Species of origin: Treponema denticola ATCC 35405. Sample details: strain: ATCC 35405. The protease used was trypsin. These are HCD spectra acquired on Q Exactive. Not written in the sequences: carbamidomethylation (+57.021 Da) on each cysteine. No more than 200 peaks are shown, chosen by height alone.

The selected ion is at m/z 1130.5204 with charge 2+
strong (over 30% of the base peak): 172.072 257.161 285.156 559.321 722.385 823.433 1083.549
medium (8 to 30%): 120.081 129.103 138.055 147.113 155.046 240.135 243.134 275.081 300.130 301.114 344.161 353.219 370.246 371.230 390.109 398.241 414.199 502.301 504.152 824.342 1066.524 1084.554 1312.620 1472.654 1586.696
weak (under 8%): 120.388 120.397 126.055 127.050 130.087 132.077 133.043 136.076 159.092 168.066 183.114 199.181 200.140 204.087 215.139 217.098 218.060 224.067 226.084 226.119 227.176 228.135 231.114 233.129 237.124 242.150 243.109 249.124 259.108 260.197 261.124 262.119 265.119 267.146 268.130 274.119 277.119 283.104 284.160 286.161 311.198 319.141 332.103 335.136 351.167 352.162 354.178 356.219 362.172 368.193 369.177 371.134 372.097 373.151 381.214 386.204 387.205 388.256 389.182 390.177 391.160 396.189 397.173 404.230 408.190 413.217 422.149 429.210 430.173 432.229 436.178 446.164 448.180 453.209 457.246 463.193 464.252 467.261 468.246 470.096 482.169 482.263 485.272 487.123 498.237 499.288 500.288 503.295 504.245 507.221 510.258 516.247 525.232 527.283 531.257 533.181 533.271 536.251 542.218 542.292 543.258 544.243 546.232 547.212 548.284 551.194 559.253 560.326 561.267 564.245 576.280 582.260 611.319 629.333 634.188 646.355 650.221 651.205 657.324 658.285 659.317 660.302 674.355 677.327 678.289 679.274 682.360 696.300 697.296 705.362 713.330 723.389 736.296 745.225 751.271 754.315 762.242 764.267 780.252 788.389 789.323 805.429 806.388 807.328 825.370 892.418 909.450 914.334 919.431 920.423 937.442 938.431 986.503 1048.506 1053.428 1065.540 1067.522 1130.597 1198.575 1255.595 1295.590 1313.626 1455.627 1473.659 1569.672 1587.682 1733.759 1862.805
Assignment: GNIIEFNCGGDPYTYGNQIK
Probability correct: 99%
Modifications: only the fixed ones
Chemical formula: C99H146N26O33S
Monoisotopic mass: 2259.0266 Da
Precursor mass error: -0.2 ppm
Explained intensity: 70%
Measured neutral mass: 2259.026 Da
Identified fragments:
* 1083.549 = y9
* 285.156 = b3
* 172.072 = b2
* 559.321 = y5
* 257.161 = a3
* 823.433 = y7
* 722.385 = y6
* 1084.554 = y9 iso1
* 1312.620 = y12
* 390.109 = int CGGD
* 300.130 = int GNQ
* 243.134 = int IE
* 1066.524 = y9-NH3
* 502.301 = y4
* 155.046 = b2-NH3
* 370.246 = y3-H2O
* 398.241 = b4
* 147.113 = y1
* 371.230 = y3-NH3
* 1586.696 = y14
* 344.161 = int PYT-H2O
* 275.081 = int NC
* 129.103 = y1-H2O
* 120.081 = immonium F
* 1472.654 = y13
* 260.197 = y2
* 1065.540 = y9-H2O
* 362.172 = int PYT
* 463.193 = int YGNQ
* 199.181 = int II-CO
* 1733.759 = y15
* 527.283 = b5
* 136.076 = immonium Y
* 388.256 = y3
* 1255.595 = y11
* 696.300 = int PYTYGN
* 130.087 = y1-NH3
* 1198.575 = y10
* 542.292 = y5-NH3
* 233.129 = int PY-CO
* 227.176 = int II
* 243.109 = int NQ
* 261.124 = int PY
* 373.151 = int EFN-H2O
* 510.258 = b5-NH3
* 499.288 = a5
* 262.119 = int FN
* 215.139 = int IE-CO
* 986.503 = y8
* 259.108 = int EF-H2O
* 485.272 = y4-NH3
* 228.135 = int NI
* 413.217 = int GNQI
* 705.362 = y6-NH3
* 560.326 = y5 iso1
* 422.149 = int FNC
* 674.355 = b6
* 723.389 = y6 iso1
* 1862.805 = y16
* 200.140 = int NI-CO
* 381.214 = b4-NH3
* 391.160 = int EFN
* 1313.626 = y12 iso1
* 249.124 = int EF-CO
* 133.043 = immonium C(cam)
* 525.232 = int PYTY
* 265.119 = int YT
* 1569.672 = y14-NH3
* 286.161 = b3 iso1
* 500.288 = a5 iso1
* 1455.627 = y13-NH3
* 657.324 = b6-NH3
* 277.119 = int EF
* 268.130 = b3-NH3
* 356.219 = int IIE
* 1473.659 = y13 iso1
* 805.429 = y7-H2O
* 335.136 = int YGN
* 504.245 = int IEFN
* 237.124 = int YT-CO
* 582.260 = int PYTYG
* 551.194 = int EFNC
* 242.150 = int QI
* 788.389 = b7
* 332.103 = int NCG
* 1295.590 = y12-NH3
* 218.060 = int CG
* 646.355 = a6
* 267.146 = b3-H2O
* 1067.522 = y9-NH3 iso1